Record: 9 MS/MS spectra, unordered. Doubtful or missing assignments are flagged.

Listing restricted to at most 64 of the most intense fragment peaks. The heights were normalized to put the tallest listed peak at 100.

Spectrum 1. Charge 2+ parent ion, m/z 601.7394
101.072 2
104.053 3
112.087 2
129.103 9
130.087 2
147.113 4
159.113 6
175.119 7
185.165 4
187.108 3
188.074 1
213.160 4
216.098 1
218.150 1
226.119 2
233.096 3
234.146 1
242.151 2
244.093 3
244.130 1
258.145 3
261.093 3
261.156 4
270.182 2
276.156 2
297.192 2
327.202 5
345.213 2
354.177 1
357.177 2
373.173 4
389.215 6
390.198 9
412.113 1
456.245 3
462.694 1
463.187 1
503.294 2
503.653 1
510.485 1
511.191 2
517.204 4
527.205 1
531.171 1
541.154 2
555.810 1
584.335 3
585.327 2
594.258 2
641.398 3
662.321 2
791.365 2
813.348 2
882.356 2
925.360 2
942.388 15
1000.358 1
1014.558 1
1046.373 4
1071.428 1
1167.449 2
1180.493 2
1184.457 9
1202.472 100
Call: MEEESQSQGR with a sodium ion in place of a proton (+21.982 Da) (unlocalised) (fairly high)
Observed mass: 1201.464 Da
Fragment assignments: prec at 1202.472, y8 at 942.388, y1 at 175.119, a2 at 233.096, b2 at 261.093, immonium M at 104.053, immonium R-17 at 112.087, b4 at 541.154, y6 at 662.321, immonium Q at 101.072, y7 at 791.365, y8-17 at 925.360, y8-18^2+ at 462.694, y9-18^2+ at 527.205, y9 at 1071.428, y8-17^2+ at 463.187, b3 at 412.113

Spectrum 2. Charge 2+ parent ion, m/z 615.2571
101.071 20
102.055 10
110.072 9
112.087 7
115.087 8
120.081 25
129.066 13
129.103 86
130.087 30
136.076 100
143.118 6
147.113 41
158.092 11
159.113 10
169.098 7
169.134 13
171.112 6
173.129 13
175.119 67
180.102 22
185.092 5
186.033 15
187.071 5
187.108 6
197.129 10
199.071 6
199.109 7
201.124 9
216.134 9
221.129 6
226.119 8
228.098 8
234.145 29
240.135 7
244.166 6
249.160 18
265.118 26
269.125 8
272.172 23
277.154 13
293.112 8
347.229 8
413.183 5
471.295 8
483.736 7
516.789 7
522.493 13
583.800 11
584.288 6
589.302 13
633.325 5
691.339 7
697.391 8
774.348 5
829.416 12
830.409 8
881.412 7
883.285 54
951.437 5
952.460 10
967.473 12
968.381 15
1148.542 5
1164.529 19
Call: GADQNEMDISK and a sodium ion in place of a proton (+21.982 Da), position not fixed by the fragments (low)
Observed mass: 1228.500 Da
Fragment assignments: y1-18 at 129.103, b8 at 883.285, y1 at 147.113, y1-17 at 130.087, y2 at 234.145, a2 at 101.071, b2 at 129.066, y2-18 at 216.134, y3 at 347.229

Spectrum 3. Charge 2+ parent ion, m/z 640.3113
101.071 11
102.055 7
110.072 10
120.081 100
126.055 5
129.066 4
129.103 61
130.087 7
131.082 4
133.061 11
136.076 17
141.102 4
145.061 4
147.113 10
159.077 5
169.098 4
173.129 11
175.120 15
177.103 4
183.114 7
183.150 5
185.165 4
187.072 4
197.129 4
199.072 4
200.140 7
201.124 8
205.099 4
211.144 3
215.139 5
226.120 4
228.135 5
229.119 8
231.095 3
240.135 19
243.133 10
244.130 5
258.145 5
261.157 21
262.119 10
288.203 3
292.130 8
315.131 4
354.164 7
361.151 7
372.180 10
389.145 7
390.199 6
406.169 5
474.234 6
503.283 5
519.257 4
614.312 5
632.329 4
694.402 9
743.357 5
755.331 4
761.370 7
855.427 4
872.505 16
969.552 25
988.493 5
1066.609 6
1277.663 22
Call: SGFNLEELEKN (high)
Observed mass: 1278.608 Da
Fragment assignments: immonium F at 120.081, y2 at 261.157, y1 at 133.061, y6-18^2+ at 372.180, b3 at 292.130, y6 at 761.370, b4-17 at 389.145, immonium E at 102.055, y3 at 390.199, b4 at 406.169, y4 at 503.283, y5-18 at 614.312, y6-18 at 743.357, y2-17 at 244.130, y8 at 988.493, b2 at 145.061, y5 at 632.329, b5 at 519.257

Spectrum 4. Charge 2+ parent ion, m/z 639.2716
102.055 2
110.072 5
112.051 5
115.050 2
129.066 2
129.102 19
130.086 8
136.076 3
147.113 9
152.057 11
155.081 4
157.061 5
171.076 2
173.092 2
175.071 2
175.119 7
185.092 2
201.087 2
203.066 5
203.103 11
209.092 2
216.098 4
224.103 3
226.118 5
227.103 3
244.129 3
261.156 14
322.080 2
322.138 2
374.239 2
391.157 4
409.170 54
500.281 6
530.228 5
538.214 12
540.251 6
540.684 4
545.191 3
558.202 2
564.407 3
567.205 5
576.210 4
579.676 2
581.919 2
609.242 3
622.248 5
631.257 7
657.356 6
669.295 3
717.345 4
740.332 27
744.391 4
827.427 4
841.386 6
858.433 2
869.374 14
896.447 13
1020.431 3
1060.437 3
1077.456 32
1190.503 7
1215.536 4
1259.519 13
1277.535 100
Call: not identified
Observed mass: 1276.529 Da

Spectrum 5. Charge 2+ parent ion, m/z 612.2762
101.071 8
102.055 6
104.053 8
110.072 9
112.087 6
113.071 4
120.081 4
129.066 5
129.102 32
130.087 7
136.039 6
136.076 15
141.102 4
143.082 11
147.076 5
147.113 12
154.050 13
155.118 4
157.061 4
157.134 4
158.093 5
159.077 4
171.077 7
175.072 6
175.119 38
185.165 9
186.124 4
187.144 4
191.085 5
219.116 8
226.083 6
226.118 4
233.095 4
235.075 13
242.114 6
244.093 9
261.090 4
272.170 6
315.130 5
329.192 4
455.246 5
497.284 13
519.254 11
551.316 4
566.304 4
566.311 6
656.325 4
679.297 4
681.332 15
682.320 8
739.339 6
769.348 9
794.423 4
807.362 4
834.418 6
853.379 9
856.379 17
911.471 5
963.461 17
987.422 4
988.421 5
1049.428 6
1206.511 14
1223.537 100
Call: unidentified
Observed mass: 1222.538 Da

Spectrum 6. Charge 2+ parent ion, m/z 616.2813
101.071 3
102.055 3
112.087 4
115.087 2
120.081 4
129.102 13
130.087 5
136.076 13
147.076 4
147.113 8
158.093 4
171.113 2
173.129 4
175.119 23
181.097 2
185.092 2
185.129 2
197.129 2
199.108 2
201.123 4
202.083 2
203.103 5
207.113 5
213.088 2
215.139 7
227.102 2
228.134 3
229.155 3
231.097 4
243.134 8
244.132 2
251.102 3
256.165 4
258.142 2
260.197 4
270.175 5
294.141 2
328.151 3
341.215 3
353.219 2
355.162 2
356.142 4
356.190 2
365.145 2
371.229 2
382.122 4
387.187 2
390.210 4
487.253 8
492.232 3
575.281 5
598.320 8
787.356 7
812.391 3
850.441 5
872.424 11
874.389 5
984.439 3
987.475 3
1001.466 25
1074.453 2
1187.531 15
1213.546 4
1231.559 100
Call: TEEGPTLSYGR and a sodium ion in place of a proton (+21.982 Da), position not fixed by the fragments (very low)
Observed mass: 1230.548 Da
Fragment assignments: prec at 1231.559, y9 at 1001.466, y1 at 175.119, immonium Y at 136.076, a2 at 203.103, y8 at 850.441, y1-17 at 158.093, immonium R-17 at 112.087, b2 at 231.097, b3 at 382.122, immonium E at 102.055, y9-18^2+ at 492.232, y9-17 at 984.439, b2-18 at 213.088

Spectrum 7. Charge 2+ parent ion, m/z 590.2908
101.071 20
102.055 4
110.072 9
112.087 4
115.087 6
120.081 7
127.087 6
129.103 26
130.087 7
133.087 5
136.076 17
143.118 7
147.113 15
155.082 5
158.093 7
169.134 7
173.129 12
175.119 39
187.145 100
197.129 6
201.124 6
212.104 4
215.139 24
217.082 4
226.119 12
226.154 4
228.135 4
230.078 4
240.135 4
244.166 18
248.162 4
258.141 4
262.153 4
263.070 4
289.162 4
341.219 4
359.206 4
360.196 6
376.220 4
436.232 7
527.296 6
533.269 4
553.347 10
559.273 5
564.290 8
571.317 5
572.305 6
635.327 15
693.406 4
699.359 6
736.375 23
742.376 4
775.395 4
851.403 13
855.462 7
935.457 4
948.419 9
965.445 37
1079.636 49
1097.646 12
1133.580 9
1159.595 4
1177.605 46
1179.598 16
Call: TLNDTAQFNR (high)
Observed mass: 1178.567 Da
Fragment assignments: a2 at 187.145, y1 at 175.119, y8 at 965.445, b2 at 215.139, y6 at 736.375, immonium Q at 101.071, y5 at 635.327, y7 at 851.403, y8-17 at 948.419, y4 at 564.290, immonium F at 120.081, y3 at 436.232, y1-17 at 158.093, b2-18 at 197.129, immonium R-17 at 112.087, y2 at 289.162

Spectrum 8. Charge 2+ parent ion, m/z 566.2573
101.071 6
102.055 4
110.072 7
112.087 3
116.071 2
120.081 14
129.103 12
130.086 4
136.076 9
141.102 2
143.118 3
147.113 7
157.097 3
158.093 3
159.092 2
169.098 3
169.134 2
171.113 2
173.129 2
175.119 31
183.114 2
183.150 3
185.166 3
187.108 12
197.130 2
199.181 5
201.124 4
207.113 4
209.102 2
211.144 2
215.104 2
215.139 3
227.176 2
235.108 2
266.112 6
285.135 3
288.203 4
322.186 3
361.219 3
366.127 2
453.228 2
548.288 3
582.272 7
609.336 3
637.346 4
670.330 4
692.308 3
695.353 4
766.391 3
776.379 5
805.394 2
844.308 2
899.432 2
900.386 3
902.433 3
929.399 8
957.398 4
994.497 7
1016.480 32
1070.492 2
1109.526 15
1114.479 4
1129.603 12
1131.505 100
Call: DVEEWYIR plus a sodium ion in place of a proton (+21.982 Da), site not determined (fairly high)
Observed mass: 1130.500 Da
Fragment assignments: prec at 1131.505, y7 at 1016.480, y1 at 175.119, a2 at 187.108, immonium Y at 136.076, a7 at 929.399, y4 at 637.346, b7 at 957.398, y2 at 288.203, immonium E at 102.055, y6-17 at 900.386, y5 at 766.391, y1-17 at 158.093, immonium R-17 at 112.087, immonium W at 159.092, b3 at 366.127, b6 at 844.308, b2 at 215.104

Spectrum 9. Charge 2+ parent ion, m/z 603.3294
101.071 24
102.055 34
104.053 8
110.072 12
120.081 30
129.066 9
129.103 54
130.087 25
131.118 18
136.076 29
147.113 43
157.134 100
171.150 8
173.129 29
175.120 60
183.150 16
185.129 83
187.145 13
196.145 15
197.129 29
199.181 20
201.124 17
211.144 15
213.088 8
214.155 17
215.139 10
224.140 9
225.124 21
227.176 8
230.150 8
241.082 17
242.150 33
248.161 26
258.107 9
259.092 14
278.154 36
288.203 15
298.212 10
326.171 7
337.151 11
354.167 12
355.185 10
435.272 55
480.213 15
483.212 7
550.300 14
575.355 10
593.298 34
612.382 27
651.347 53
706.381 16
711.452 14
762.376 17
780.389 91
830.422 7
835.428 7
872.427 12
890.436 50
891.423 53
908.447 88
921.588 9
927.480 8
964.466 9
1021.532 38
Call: ALIQETDFLR (high)
Observed mass: 1204.644 Da
Fragment assignments: a2 at 157.134, y6 at 780.389, y7 at 908.447, b2 at 185.129, y1 at 175.120, y3 at 435.272, y5 at 651.347, y7-17 at 891.423, y7-18 at 890.436, y8 at 1021.532, immonium E at 102.055, int IQ at 242.150, immonium F at 120.081, immonium Q at 101.071, int LI-28 at 199.181, int IQ-28 at 214.155, y6-18 at 762.376, y2 at 288.203, y4 at 550.300, b3 at 298.212, int QE at 258.107, int LI at 227.176

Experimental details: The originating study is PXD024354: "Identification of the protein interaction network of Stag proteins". The sample was prepared from Homo sapiens. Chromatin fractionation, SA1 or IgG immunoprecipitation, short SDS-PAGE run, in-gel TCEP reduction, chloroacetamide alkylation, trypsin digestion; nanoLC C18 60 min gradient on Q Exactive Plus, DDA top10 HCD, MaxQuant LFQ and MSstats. Digestion protease: trypsin. Charge deconvolution was applied to those fragments whose charge was readable.